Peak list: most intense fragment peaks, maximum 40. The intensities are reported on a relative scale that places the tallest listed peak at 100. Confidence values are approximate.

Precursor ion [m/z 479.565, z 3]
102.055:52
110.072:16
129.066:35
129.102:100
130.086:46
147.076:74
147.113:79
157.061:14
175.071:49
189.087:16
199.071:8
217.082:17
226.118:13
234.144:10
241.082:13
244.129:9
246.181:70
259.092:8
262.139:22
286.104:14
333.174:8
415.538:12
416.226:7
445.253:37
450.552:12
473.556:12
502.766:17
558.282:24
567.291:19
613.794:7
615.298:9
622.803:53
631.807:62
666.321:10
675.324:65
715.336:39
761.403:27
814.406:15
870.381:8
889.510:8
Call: SSEEDKKEEEVK, confident, 99%
Chemical formula: C58H97N15O27 | Calculated monoisotopic mass: 1435.6678 Da | Explained intensity: 82% | Order not shown by the fragments: K7-E10
Assignments:
ion	m/z
imm(E)	102.06
y1-H2O	129.10
y1-NH3	130.09
a2	147.08
y1	147.11
b2-H2O	157.06
b2	175.07
int. SE-CO	189.09
int. SE-H2O	199.07
int. SE	217.08
int. EE-H2O	241.08
int. DK	244.13
y2	246.18
int. EE	259.09
b3-H2O	286.10
y7++	445.25
y11+++	450.55
precursor-H2O+++	473.56
y8++	502.77
y9-H2O++	558.28
y9++	567.29
y5-H2O	615.30
y10-H2O++	622.80
y10++	631.81
y11-H2O++	666.32
y11++	675.32
y6	761.40

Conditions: Origin (species): Homo sapiens. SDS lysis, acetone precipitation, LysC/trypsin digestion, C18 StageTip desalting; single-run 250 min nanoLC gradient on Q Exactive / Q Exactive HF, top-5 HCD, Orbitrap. Sample conditions: material: cell line; strain: KURAMOCHI. Protein cleavage by trypsin. Ions fragmented via HCD.